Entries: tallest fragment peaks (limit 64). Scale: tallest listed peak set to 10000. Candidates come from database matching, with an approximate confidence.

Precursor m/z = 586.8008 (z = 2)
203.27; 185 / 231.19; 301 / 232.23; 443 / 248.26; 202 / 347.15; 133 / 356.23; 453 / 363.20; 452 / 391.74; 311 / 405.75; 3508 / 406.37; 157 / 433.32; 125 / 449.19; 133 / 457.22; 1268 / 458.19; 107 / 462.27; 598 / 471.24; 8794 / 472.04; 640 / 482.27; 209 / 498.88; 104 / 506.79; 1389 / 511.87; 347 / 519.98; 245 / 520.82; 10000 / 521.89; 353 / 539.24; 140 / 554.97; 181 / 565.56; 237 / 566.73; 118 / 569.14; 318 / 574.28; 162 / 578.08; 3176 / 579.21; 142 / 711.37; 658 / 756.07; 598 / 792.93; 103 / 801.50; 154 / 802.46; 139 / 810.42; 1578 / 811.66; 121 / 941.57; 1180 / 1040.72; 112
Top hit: (tmt)-DHTQVMVN (99%)
Theoretical neutral mass: 1171.5858 Da; Precursor error: +1.0 ppm; Share of listed intensity explained: 78%; Backbone bonds with an ion: 5 of 7; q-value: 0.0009; Source protein: Small nuclear ribonucleoprotein Sm D2 (PAPYR_5668, A0ABQ8UGW1); Organism: Paratrimastix pyriformis; Measured neutral mass: 1171.587 Da
Assigned peaks:
- 232.23: y2
- 356.23: b4(2+)
- 363.20: y3
- 405.75: b5(2+) or y7-18(2+)
- 462.27: y4
- 471.24: b6(2+)
- 482.27: b2
- 520.82: b7(2+)
- 578.08: precursor-18(2+)
- 711.37: b4
- 810.42: b5
- 941.57: b6

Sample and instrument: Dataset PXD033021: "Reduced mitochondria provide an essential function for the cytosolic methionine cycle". The sample was taken from Paratrimastix pyriformis. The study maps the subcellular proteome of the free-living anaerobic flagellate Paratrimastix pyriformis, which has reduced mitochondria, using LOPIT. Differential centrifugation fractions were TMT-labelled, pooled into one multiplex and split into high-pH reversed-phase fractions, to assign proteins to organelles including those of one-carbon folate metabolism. Conditions of this sample: material: cells; tmt channels: differential centrifugation subcellular fractions (LOPIT). The enzyme used for digestion was trypsin. Fragmentation was carried out by CID, with Orbitrap Fusion as the instrument. MS2 resolution: low (0.5 m/z tolerance).